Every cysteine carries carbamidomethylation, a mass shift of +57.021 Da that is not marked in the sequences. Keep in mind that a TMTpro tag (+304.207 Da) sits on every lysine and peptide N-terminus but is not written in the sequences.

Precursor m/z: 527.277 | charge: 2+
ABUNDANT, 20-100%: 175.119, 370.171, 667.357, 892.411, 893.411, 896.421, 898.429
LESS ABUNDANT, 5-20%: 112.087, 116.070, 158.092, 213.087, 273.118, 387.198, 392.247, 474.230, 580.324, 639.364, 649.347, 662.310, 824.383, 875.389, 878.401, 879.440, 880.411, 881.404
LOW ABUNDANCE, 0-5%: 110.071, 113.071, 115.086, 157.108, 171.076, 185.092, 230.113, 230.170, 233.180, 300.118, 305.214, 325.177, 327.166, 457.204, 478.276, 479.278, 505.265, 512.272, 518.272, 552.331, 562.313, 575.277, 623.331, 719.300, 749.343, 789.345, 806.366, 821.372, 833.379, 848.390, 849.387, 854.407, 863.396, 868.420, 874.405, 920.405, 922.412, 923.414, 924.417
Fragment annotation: y1 175.12 | y3 387.20 | y4 474.23 | y5 575.28 | y6 662.31 | b1 392.25 | b2 479.28 | b3 580.32 | b4 667.36 | b6 879.44 | y1-H2O 157.11 | y1-NH3 158.09 | y2-NH3 273.12 | y3-NH3 370.17 | y4-NH3 457.20 | b3-H2O 562.31 | b4-H2O 649.35 | a3 552.33 | a4 639.36 | precursor-H2O(2+) 518.27 | SPD internal 300.12 | R-NH3 immonium 112.09 | whole tag 305.21
Best hit: SSTSPDR [0.98]
Modified residues: only the fixed ones | Formula: C36[13C]7H73N11[15N]2O17 | Monoisotopic mass: 1052.5423 Da | Intensity explained: 38% | Bonds covered: 5 of 6 | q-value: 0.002 | Protein: Alpha-1B-glycoprotein (A1BG, P04217) | Taxon: Homo sapiens | Observed mass: 1052.539 Da

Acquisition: Organism(s): Homo sapiens. Enzyme used for proteolysis: trypsin. Fragmentation was carried out by HCD, with Orbitrap Exploris 480 as the instrument.